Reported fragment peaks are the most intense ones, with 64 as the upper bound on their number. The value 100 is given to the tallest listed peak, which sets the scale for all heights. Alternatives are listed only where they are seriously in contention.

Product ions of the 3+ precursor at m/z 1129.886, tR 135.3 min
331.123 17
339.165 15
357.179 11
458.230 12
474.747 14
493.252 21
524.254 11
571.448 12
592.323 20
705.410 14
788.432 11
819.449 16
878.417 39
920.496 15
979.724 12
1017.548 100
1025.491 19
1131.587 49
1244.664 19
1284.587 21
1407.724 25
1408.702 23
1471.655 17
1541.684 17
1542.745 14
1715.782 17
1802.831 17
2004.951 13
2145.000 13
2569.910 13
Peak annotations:
- 493.252: y(4)
- 592.323: y(5)
- 705.410: y(6)
- 819.449: y(7)
- 920.496: y(8)
- 1017.548: y(9)
- 1131.587: y(10)
- 1244.664: y(11)
- 1407.724: y(12)
- 331.123: b(3)
- 878.417: y(15)-NH3(2+)
Sequence: TNDSGVNQYGLRPVNSYDYLNPTNLVNFGR
Certainty: 0.90
PTMs: none
Formula: C148H223N43O49
Theoretical neutral mass: 3386.6280 Da
Cleavages seen: 10 of 29
Protein match: Uncharacterized protein (LtaPh_2108900, A0A640KGJ5)
Organism: Leishmania tarentolae

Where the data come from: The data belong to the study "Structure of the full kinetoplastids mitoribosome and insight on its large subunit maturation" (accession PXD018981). The study's record names Leishmania tarentolae and Trypanosoma cruzi cruzi. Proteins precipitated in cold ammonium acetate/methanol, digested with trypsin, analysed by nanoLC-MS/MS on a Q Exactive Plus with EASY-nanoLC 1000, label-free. Proteolytic enzyme: trypsin.